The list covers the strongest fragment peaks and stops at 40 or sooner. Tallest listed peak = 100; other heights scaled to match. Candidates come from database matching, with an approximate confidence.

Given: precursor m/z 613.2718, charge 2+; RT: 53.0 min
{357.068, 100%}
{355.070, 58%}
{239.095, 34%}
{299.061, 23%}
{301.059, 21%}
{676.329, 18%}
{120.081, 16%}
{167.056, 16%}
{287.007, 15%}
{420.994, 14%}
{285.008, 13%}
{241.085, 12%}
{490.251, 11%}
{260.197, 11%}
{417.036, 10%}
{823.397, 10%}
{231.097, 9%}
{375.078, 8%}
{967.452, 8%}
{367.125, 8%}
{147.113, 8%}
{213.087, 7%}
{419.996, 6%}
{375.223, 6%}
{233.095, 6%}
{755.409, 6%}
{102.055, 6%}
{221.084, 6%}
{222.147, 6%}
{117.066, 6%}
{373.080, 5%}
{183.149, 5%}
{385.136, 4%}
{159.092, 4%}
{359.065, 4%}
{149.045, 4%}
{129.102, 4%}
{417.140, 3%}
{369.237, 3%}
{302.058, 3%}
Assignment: EEGSFWDDLK
Assignment confidence: 0.99
Formula: C55H76N12O20 | Theoretical neutral mass: 1224.5299 Da | Share of listed intensity explained: 25% | Source protein: P-type Ca(2+) transporter (CD630_16370, Q186J2) | Stretches of unproven order: G3-S4
Fragment ions:
{357.068, 100%} (?)
{355.070, 58%} (?)
{239.095, 34%} (?)
{299.061, 23%} (?)
{301.059, 21%} (?)
{676.329, 18%} (y(5))
{120.081, 16%} (imm(F))
{167.056, 16%} (?)
{287.007, 15%} (?)
{420.994, 14%} (?)
{285.008, 13%} (?)
{241.085, 12%} (b(2)-H2O)
{490.251, 11%} (y(4))
{260.197, 11%} (y(2))
{417.036, 10%} (?)
{823.397, 10%} (y(6))
{231.097, 9%} (a(2))
{375.078, 8%} (?)
{967.452, 8%} (y(8))
{367.125, 8%} (?)
{147.113, 8%} (y(1))
{213.087, 7%} (?)
{419.996, 6%} (?)
{375.223, 6%} (y(3))
{233.095, 6%} (?)
{755.409, 6%} (?)
{102.055, 6%} (a(1))
{221.084, 6%} (?)
{222.147, 6%} (?)
{117.066, 6%} (?)
{373.080, 5%} (?)
{183.149, 5%} (?)
{385.136, 4%} (b(4)-H2O)
{159.092, 4%} (imm(W))
{359.065, 4%} (?)
{149.045, 4%} (?)
{129.102, 4%} (y(1)-H2O)
{417.140, 3%} (int(WDD))
{369.237, 3%} (?)
{302.058, 3%} (?)

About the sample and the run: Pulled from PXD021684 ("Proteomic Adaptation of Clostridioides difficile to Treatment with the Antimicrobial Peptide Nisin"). Species sampled: Clostridioides difficile 630. Sonication lysis, membrane enrichment by ultracentrifugation with high-salt/carbonate washes, cytosolic supernatant; SDS-PAGE, lanes cut into slices, in-gel trypsin digestion; nanoLC C18 80 min gradient; cytosol on LTQ Orbitrap XL top5, membrane on Q Exactive top10. Recorded for this sample: strain: 630Δerm; genotype: wild type; material: cells; medium: brain heart infusion; treatment: none (control, before nisin); time: 0 min; extract: membrane fraction; method: Q Exactive, top10 DDA. Protease: trypsin. Fragmentation technique: HCD.